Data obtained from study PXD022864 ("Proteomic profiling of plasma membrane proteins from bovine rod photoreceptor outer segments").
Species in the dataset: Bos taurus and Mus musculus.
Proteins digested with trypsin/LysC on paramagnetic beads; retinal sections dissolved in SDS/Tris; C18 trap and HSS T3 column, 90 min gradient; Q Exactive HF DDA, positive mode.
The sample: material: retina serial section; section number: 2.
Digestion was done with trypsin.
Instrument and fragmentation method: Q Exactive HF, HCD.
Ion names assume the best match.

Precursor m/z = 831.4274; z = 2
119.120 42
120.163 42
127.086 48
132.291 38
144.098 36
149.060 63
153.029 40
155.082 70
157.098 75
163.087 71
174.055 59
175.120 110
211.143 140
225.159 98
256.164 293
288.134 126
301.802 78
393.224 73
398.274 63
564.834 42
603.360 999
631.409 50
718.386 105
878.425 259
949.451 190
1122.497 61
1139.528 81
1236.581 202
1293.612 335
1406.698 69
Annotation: 127.086 is internal-GP-28 | 155.082 is internal-GP | 157.098 is b2 | 175.120 is y1 | 211.143 is internal-PI | 256.164 is b3 | 288.134 is internal-PW[Trp->Kynurenin] | 393.224 is y3 | 603.360 is y5 | 718.386 is y6 | 878.425 is y7 | 949.451 is y8 | 1122.497 is y9-17 | 1139.528 is y9 | 1236.581 is y10 | 1293.612 is y11 | 1406.698 is y12
Putative IDs:
1. VGVLGPW[Trp->Kynurenin]AC[Carbamidomethyl]DPIFAR (prob. 0.90)
Modifications: oxidation to kynurenine on W7 and carbamidomethylation on C9 | Chemical formula: C76H116N20O20S | Cleavages seen: 11 of 14 | Neutral mass: 1660.840 Da